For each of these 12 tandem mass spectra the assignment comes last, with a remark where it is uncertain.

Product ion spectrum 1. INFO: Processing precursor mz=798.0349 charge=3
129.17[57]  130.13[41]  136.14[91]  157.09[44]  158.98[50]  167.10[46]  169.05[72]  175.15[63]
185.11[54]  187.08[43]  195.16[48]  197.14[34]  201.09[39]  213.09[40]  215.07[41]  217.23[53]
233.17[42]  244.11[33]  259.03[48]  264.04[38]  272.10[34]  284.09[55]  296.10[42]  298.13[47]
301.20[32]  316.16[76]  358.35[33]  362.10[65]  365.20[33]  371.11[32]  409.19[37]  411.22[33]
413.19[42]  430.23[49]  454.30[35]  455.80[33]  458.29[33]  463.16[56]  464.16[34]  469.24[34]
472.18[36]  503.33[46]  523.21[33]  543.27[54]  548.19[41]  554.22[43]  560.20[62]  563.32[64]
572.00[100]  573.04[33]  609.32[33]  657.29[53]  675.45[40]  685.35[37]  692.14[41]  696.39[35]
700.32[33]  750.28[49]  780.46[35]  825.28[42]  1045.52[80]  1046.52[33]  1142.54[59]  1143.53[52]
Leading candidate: no reliable match

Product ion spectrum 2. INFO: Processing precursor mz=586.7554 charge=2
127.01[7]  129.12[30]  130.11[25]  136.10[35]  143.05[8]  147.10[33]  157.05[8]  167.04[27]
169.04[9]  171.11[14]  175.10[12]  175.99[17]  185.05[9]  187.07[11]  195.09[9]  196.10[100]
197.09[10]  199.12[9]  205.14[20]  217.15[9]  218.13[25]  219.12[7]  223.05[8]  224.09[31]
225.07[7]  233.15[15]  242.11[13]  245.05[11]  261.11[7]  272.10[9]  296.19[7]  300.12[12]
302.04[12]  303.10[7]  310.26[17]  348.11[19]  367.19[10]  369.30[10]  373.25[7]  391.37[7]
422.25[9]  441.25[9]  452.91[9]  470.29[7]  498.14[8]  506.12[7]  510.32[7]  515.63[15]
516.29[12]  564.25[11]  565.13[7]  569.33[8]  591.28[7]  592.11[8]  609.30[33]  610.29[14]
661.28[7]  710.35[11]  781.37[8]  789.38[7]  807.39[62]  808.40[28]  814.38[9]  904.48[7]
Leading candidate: TS[Phospho]PPTPAMYK
P(correct): 0.75
Other candidates: T[Phospho]SPPTPAMYK (0.20)
Same sequence; the site is what is uncertain.
Protein match: Palmitoyltransferase ZDHHC8 (Zdhhc8, Q5Y5T5)
Ion assignments for the first candidate:
y_1-H2O+ 129.12
imm Y 136.10
y_1+ 147.10
b_2-H3PO4+ 171.11
y_2+ 310.26
b_3-H2O+ 348.11
y_3+ 441.25
y_8++ 452.91
b_5+ 564.25
y_5-H2O+ 591.28
y_5+ 609.30
y_5+ iso1 610.29
b_6+ 661.28
y_6+ 710.35
y_7-H2O+ 789.38
y_7+ 807.39
y_7+ iso1 808.40
y_8+ 904.48

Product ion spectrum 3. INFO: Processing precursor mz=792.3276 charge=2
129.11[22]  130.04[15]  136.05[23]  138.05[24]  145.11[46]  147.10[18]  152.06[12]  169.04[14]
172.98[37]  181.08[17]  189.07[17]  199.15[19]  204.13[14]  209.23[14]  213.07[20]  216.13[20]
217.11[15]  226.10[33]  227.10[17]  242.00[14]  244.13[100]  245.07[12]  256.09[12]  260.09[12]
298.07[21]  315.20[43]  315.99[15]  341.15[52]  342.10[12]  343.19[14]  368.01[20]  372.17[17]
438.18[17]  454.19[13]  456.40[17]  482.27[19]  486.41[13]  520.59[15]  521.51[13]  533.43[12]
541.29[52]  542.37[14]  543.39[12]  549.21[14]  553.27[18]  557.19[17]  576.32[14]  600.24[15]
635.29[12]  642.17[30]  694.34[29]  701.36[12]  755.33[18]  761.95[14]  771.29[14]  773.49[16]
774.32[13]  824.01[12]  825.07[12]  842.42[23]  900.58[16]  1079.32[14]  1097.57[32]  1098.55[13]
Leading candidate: TASEGS[Phospho]EAETPEAPK
P(correct): 0.95
Explained intensity: 39%; Protein match: La-related protein 7 (Larp7, Q05CL8)
Ion assignments:
y_1-H2O+ 129.11
a_2+ 145.11
y_1+ 147.10
b_2+ 172.98
y_2-H2O+ 226.10
y_2+ 244.13
b_3+ 260.09
y_3+ 315.20
y_9++ 486.41
y_5+ 541.29
y_5+ iso1 542.37
y_6+ 642.17
y_7+ 771.29
y_8+ 842.42
y_11-H3PO4+ 1097.57
y_11-H3PO4+ iso1 1098.55

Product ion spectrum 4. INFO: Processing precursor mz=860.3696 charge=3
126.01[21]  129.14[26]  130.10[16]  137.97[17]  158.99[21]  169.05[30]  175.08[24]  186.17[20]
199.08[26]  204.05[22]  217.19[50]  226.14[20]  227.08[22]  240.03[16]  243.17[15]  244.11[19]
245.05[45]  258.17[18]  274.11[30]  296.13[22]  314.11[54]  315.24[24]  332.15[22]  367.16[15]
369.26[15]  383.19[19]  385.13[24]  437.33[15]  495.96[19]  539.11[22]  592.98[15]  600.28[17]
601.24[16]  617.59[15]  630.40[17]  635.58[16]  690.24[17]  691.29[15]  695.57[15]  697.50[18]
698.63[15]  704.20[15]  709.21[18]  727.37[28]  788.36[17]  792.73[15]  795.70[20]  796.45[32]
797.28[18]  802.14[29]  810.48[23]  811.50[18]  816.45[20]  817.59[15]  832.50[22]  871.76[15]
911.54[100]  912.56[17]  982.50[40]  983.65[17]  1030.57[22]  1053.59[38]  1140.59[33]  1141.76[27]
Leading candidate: not identified

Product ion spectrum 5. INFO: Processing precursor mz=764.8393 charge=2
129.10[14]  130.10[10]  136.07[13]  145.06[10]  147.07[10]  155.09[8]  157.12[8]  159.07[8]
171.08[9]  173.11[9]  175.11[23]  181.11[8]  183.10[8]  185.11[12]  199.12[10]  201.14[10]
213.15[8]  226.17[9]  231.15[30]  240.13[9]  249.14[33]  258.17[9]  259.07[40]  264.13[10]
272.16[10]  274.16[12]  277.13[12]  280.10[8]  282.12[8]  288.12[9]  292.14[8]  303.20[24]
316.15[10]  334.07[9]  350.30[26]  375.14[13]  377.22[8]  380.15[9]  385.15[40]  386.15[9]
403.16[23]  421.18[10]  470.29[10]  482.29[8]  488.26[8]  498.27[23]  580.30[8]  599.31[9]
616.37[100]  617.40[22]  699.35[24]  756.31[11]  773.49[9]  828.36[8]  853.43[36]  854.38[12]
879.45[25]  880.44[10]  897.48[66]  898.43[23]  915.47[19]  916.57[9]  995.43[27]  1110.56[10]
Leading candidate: EFGSLPTT[Phospho]PSEQR
P(correct): 0.95
Other candidates: EFGSLPT[Phospho]TPSEQR (0.05)
Same sequence; the site is what is uncertain.
Explained intensity: 49%; Protein match: Syntaxin-7 (Stx7, O70439)
Ion assignments for the first candidate:
y_1-H2O+ 157.12
y_1+ 175.11
a_2+ 249.14
b_2-H2O+ 259.07
b_2+ 277.13
y_2+ 303.20
b_3-H2O+ 316.15
b_3+ 334.07
y_6-H3PO4++ 350.30
b_4-H2O+ 403.16
b_4+ 421.18
y_8++ 498.27
y_5-NH3+ 599.31
y_5+ 616.37
y_5+ iso1 617.40
y_6-H3PO4+ 699.35
y_8-H3PO4+ 897.48
y_7+ 898.43
y_8+ 995.43

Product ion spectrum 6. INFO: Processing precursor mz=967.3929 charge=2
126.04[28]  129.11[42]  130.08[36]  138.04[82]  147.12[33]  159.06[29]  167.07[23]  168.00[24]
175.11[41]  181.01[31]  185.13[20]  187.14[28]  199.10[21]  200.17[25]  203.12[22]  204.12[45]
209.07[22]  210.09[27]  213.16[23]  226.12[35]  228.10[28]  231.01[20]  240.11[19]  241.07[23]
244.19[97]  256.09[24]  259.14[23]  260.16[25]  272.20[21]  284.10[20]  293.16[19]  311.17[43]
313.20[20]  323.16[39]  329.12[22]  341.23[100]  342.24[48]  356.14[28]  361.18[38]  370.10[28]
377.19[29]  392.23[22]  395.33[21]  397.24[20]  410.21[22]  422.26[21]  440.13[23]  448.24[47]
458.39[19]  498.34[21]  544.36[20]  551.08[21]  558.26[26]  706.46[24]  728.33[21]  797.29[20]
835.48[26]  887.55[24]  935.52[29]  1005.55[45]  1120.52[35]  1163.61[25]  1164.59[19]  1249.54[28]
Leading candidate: GST[Phospho]TEEEDGLEEESTLK
P(correct): 0.40
Other candidates: GSTT[Phospho]EEEDGLEEESTLK (0.35); GS[Phospho]TTEEEDGLEEESTLK (0.25)
Same sequence; the site is what is uncertain.
Protein match: E3 ubiquitin-protein ligase HECW1 (Hecw1, Q8K4P8)
Ion assignments for the first candidate:
y_1-H2O+ 129.11
y_1+ 147.12
b_3-H3PO4+ 228.10
y_2+ 260.16
b_4-H3PO4+ 329.12
y_3+ 361.18
y_4+ 448.24
y_6+ 706.46
y_7+ 835.48
y_9+ 1005.55
y_10+ 1120.52
y_11+ 1249.54

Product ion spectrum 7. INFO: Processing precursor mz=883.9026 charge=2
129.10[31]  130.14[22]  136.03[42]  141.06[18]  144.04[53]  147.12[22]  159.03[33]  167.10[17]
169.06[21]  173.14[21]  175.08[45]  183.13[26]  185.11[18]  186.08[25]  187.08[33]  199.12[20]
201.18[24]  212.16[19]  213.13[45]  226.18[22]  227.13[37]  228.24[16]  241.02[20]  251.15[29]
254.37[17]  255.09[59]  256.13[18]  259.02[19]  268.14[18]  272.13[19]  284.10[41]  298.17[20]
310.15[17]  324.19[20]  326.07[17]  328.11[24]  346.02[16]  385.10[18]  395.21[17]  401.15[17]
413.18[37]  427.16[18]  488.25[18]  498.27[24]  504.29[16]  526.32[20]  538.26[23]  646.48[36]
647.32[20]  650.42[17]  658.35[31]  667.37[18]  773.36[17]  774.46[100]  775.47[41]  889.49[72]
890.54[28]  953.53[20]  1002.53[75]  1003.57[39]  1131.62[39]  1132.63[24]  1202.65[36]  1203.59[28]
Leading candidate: GS[Phospho]QPDAELDGAGTSLLR
P(correct): 0.98
Explained intensity: 40%; Protein match: Proline-rich transmembrane protein 3 (Prrt3, Q6PE13)
Ion assignments:
y_1+ 175.08
b_3-H3PO4+ 255.09
y_3+ 401.15
y_4+ 488.25
b_6-H3PO4+ 538.26
y_6+ 646.48
y_6+ iso1 647.32
b_7-H3PO4+ 667.37
y_8+ 774.46
y_8+ iso1 775.47
y_9+ 889.49
y_9+ iso1 890.54
y_10+ 1002.53
y_10+ iso1 1003.57
y_11+ 1131.62
y_11+ iso1 1132.63
y_12+ 1202.65
y_12+ iso1 1203.59

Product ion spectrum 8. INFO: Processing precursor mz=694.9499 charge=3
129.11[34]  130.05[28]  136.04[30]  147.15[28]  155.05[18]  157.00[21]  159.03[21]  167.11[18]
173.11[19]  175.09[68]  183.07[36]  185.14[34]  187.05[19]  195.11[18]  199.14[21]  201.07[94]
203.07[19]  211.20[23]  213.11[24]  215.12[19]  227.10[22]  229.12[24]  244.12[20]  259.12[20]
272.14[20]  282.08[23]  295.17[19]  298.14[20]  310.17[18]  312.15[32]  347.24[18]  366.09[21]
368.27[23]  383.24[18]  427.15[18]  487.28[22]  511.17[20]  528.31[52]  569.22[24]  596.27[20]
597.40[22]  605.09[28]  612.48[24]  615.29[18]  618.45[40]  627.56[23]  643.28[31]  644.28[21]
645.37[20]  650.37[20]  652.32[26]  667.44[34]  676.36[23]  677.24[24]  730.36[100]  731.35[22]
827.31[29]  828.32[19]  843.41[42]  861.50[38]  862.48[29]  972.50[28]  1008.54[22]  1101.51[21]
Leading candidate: EVS[Phospho]PDSSEAEELSDCLHR
P(correct): 0.65
Other candidates: EVSPDS[Phospho]SEAEELSDCLHR (0.15); EVSPDSS[Phospho]EAEELSDCLHR (0.15)
Same sequence; the site is what is uncertain.
Protein match: Chloride channel CLIC-like protein 1 (Clcc1, Q99LI2)
Ion assignments for the first candidate:
y_1+ 175.09
a_2+ 201.07
y_3++ 213.11
b_2+ 229.12
y_2-NH3+ 295.17
b_3-H3PO4+ 298.14
y_2+ 312.15
y_4+ 528.31
y_5+ 643.28
b_6-H2O+ or b_12++ 677.24
y_6+ 730.36
y_6+ iso1 731.35
y_7+ 843.41
y_8+ 972.50
y_9+ 1101.51

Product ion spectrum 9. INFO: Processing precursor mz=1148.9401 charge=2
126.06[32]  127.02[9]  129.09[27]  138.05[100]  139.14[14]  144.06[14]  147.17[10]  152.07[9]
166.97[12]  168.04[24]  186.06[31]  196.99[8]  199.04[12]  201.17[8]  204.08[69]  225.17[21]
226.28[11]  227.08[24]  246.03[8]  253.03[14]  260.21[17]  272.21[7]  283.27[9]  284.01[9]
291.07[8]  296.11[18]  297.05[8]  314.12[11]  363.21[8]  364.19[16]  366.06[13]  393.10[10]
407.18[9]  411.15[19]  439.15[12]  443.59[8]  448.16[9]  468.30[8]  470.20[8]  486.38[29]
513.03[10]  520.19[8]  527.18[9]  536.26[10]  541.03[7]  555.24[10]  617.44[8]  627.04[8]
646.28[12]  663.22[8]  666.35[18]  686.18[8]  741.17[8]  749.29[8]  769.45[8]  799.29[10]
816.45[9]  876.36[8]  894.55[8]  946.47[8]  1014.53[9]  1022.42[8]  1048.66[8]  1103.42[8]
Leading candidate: unknown

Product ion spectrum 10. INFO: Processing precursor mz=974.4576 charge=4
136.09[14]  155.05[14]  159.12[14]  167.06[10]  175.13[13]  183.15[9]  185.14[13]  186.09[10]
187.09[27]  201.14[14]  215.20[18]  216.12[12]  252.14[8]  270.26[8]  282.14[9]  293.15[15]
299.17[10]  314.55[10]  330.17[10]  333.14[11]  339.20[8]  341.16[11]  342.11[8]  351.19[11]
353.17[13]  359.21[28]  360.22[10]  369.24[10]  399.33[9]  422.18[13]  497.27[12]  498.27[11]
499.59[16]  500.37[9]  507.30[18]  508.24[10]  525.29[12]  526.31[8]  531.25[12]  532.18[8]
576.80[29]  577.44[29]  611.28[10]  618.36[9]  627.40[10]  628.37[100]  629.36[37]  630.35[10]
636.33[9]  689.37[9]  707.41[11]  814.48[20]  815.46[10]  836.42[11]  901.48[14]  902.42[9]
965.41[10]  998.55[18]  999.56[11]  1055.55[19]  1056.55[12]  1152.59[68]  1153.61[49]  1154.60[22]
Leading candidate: no peptide assigned

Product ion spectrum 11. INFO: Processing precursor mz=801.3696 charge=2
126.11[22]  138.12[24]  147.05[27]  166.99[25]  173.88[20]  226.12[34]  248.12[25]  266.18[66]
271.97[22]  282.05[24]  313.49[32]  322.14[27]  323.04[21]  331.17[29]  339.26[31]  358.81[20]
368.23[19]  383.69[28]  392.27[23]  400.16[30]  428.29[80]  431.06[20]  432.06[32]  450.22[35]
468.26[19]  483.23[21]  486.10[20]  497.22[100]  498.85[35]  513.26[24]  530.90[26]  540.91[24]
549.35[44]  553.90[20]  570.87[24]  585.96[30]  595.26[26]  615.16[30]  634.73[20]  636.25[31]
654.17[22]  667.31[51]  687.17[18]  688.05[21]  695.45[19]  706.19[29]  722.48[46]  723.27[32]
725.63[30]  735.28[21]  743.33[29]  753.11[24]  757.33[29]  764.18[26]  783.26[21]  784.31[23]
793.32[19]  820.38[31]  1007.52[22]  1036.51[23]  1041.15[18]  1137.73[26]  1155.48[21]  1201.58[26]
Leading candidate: GAHTTVSQPQPSPS[Phospho]K
P(correct): 0.60
Other candidates: GAHTTVSQPQPS[Phospho]PSK (0.40)
Same sequence; the site is what is uncertain.
Protein match: NCK-interacting protein with SH3 domain (Nckipsd, Q9ESJ4)
Ion assignments for the first candidate:
y_1+ 147.05
b_3-H2O+ 248.12
b_3+ 266.18
a_4+ 339.26
y_4-H3PO4+ 400.16
b_5-H2O+ 450.22
b_5+ 468.26
y_5-H3PO4+ 497.22
b_6-H2O+ 549.35
y_5+ 595.26
b_7+ 654.17
y_7-H3PO4+ 722.48
y_7+ 820.38
b_10+ 1007.52
y_10-H3PO4+ 1036.51
y_11-H3PO4+ 1137.73

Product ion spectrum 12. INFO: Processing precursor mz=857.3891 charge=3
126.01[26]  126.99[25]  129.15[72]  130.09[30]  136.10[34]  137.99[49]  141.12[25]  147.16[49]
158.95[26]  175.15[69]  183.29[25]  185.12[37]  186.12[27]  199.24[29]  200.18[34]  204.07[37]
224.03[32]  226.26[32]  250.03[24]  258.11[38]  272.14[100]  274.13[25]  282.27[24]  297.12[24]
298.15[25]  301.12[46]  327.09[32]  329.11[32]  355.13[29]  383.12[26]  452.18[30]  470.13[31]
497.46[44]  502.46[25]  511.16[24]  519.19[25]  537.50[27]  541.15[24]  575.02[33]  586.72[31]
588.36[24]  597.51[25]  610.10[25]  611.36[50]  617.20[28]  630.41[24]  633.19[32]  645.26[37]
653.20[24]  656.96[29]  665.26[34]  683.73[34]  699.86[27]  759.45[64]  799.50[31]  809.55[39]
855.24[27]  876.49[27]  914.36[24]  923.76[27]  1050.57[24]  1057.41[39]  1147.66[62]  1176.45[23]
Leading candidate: SPT[Phospho]SQDSAVAAQEAPGHGTSPLEPR
P(correct): 0.35
Other candidates: SPTS[Phospho]QDSAVAAQEAPGHGTSPLEPR (0.35); SPTSQDS[Phospho]AVAAQEAPGHGTSPLEPR (0.20); S[Phospho]PTSQDSAVAAQEAPGHGTSPLEPR (0.10)
Same sequence; the site is what is uncertain.
Protein match: Lateral signaling target protein 2 homolog (Zfyve28, Q6ZPK7)
Ion assignments for the first candidate:
y_1+ 175.15
b_2+ 185.12
y_2+ 272.14
b_4-H3PO4+ 355.13
y_9++ 497.46
y_12++ 610.10
y_5+ 611.36
y_7+ 799.50
y_16++ 809.55
y_10+ 1050.57
y_11+ 1147.66

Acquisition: The sample comes from Mus musculus. Spectrometer: Orbitrap Fusion Lumos. Fragments were measured at unit resolution, so match them within 0.5 m/z.